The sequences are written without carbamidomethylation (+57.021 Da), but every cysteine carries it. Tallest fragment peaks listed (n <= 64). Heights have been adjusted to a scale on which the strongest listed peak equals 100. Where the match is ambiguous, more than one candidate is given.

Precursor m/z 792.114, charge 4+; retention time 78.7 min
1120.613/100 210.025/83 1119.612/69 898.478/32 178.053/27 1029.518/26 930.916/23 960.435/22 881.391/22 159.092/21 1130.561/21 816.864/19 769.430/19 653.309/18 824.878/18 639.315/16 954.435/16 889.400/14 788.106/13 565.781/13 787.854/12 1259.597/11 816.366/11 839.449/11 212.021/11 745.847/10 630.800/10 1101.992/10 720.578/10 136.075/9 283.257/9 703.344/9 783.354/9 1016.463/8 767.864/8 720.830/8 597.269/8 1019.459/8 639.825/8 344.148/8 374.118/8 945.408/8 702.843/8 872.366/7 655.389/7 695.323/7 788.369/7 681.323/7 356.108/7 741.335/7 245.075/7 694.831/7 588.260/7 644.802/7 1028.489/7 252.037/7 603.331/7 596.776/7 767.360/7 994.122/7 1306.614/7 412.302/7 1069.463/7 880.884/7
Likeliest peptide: WTHDK(+4)YQGDGIVEDEEETMENNEEK(+4)K(+4) 99%
Mods: a SILAC label on K5, a SILAC label on K25 and a SILAC label on K26
Molecular formula: C132H185[2H]12N35O53S
Calculated mass: 3164.4270 Da
Backbone bonds with an ion: 15 of 25
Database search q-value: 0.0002
Protein: Bcl-2-associated transcription factor 1 (BCLAF1, Q9NYF8)
Position in protein: 887-912
Neutral mass: 3164.427 Da
Residues the ladder does not order: W1-Q7, G8-G10, N22-E23
Annotation:
m/z 136.08: immonium Y
m/z 159.09: immonium W
m/z 245.08: int(ED)
m/z 283.26: y2
m/z 356.11: int(EDE-H2O)
m/z 374.12: int(EDE)
m/z 412.30: y3
m/z 565.78: y9^2
m/z 588.26: b10-NH3^2
m/z 596.78: b10^2
m/z 644.80: b11-NH3^2
m/z 653.31: b11^2
m/z 655.39: y5
m/z 694.83: y11^2
m/z 702.84: b12^2
m/z 703.34: b12^2+i
m/z 767.36: b13^2
m/z 767.86: b13^2+i
m/z 769.43: y6
m/z 787.85: p-NH3^4
m/z 788.11: p-NH3^4+i
m/z 816.37: b14-NH3^2
m/z 816.86: y13^2
m/z 824.88: b14^2
m/z 872.37: y14-H2O^2
m/z 880.88: b15-NH3^2
m/z 881.39: y14^2
m/z 889.40: b15^2
m/z 898.48: y7
m/z 930.92: y15^2
m/z 945.41: b16-NH3^2
m/z 1029.52: y8
m/z 1101.99: y19^2
m/z 1130.56: y9
m/z 1259.60: y10

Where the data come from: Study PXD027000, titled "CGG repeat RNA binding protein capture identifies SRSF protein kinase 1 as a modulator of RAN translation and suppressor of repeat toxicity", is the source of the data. Sample source (organism): Homo sapiens. Proteins were cut into peptides with trypsin. Acquisition details: instrument Orbitrap Fusion, fragmentation HCD.